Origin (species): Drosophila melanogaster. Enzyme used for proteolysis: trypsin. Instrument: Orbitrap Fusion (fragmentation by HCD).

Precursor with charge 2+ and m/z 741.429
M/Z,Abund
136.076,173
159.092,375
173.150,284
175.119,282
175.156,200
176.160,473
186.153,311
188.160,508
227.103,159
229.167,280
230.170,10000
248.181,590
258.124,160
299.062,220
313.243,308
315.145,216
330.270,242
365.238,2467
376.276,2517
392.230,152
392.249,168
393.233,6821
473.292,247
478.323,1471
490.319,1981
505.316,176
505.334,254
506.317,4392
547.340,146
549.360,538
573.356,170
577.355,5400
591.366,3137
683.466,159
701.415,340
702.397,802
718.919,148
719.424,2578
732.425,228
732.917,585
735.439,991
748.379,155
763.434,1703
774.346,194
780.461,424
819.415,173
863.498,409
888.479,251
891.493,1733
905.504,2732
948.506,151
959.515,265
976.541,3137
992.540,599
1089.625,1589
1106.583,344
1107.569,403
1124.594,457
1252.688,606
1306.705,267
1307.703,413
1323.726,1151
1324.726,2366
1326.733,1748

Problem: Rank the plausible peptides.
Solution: [TMT6plex]-YIAWQTNK[TMT6plex]
Probability correct: 0.99

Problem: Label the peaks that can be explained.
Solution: 376.276: y1; 490.319: y2; 591.366: y3; 719.424: y4; 905.504: y5; 976.541: y6; 1089.625: y7; 393.233: b1; 506.317: b2; 577.355: b3; 763.434: b4; 891.493: b5; 992.540: b6; 1106.583: b7; 473.292: y2-NH3; 573.356: y3-H2O; 701.415: y4-H2O; 702.397: y4-NH3; 888.479: y5-NH3; 959.515: y6-NH3; 365.238: a1; 478.323: a2; 549.360: a3; 735.439: a4; 863.498: a5; 732.425: p-H2O²⁺; 732.917: p-NH3²⁺; 258.124: internal AW; 315.145: internal WQ; 136.076: Y immonium; 159.092: W immonium; 230.170: cleaved tag

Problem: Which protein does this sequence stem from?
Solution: leucine--tRNA ligase (LeuRS, Q8MRF8), residues 312 to 319.

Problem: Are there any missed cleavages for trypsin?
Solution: None.